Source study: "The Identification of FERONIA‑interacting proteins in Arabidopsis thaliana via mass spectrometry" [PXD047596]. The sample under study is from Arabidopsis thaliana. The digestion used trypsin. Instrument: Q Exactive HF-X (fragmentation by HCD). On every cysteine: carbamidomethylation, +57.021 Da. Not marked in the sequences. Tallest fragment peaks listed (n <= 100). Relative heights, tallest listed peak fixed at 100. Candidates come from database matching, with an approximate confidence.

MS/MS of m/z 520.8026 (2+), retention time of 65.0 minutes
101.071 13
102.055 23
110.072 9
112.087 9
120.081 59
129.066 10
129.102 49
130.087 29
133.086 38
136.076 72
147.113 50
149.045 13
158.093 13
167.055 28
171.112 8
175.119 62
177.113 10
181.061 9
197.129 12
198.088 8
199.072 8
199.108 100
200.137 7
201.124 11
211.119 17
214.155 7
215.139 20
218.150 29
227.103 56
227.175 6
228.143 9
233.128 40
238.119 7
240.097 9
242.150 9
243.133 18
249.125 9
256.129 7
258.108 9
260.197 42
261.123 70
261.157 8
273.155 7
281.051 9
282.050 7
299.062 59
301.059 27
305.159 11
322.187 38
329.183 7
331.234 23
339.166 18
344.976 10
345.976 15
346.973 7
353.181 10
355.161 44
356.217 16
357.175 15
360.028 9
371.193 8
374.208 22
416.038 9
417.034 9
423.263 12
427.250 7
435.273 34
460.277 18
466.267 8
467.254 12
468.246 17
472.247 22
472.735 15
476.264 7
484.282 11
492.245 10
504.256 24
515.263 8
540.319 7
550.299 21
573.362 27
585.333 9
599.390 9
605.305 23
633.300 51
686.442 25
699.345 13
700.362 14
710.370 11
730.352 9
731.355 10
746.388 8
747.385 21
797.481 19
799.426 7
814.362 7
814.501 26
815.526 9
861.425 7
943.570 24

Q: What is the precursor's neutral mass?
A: 1039.591 Da, found by subtracting 1.00728 from the m/z and multiplying the difference by 2.

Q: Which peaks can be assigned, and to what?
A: [(147.11, "y1+"), (218.15, "y2+"), (331.23, "y3+"), (460.28, "y4+"), (573.36, "y5+"), (686.44, "y6+"), (814.50, "y7+"), (227.10, "b2+"), (355.16, "b3+"), (468.25, "b4+"), (710.37, "b6+"), (129.10, "y1-H2O+"), (130.09, "y1-NH3+"), (200.14, "y2-H2O+"), (201.12, "y2-NH3+"), (797.48, "y7-NH3+"), (199.11, "a2+"), (353.18, "int EQI-H2O"), (356.22, "int ILE"), (371.19, "int EQI"), (101.07, "Imm-Q"), (102.06, "Imm-E")]

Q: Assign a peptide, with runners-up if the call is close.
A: PEQILELAK
Probability: 99%

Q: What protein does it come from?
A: ATPase 2, plasma membrane-type (AHA2, P19456), residues 426 to 434; the same sequence is also encoded elsewhere (other genes: 2).